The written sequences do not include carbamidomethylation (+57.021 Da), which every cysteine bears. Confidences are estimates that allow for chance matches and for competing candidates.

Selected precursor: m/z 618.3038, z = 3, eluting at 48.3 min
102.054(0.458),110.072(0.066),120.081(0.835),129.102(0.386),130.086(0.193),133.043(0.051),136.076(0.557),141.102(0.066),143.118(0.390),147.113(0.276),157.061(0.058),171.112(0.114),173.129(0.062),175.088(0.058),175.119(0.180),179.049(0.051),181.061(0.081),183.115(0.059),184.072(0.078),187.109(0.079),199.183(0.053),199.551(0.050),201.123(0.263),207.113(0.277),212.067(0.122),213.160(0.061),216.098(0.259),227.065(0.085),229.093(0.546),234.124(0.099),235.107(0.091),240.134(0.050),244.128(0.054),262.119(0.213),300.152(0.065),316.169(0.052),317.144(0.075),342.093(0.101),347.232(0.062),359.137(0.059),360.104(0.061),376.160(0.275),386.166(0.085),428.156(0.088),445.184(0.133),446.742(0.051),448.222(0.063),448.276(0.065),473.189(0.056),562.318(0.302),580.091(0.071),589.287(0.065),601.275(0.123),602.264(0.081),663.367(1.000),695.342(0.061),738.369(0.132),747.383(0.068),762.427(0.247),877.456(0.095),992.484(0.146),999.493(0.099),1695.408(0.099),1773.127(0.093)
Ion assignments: 102.054: E immonium, 120.081: F immonium, 129.102: y1-H2O, 130.086: y1-NH3, 143.118: internal-GI-CO, 147.113: y1, 171.112: internal-GI, 173.129: internal-VT-CO, 187.109: internal-SV, 201.123: internal-VT, 207.113: internal-FS-CO, 212.067: b2-NH3, 216.098: internal-TN, 229.093: b2, 234.124: internal-NF-CO, 235.107: internal-FS, 244.128: internal-SVG, 262.119: internal-NF, 300.152: internal-GIE, 317.144: internal-TNT, 342.093: internal-EDD-H2O, 347.232: y3, 359.137: b3-NH3, 360.104: internal-EDD, 376.160: b3, 445.184: b4-H2O, 448.276: y4, 473.189: internal-IEDD, 562.318: y5, 601.275: b6-H2O, 602.264: b6-NH3, 663.367: y6, 762.427: y7, 877.456: y8, 992.484: y9
Peptide matches:
  NNFSVGIEDDVTNTSIK (confidence 0.99)
Modifications: none | Calculated mass: 1851.8850 Da | Mass error: +2.4 ppm | Matched intensity: 74% | Bond coverage: 10 of 16 | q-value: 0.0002 | Neutral mass: 1851.890 Da

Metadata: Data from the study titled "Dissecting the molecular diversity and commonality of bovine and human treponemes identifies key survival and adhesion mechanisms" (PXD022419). The sample: organism: Treponema pedis; material: cell pellet. Protease for the digest: trypsin. These spectra were measured on Q Exactive.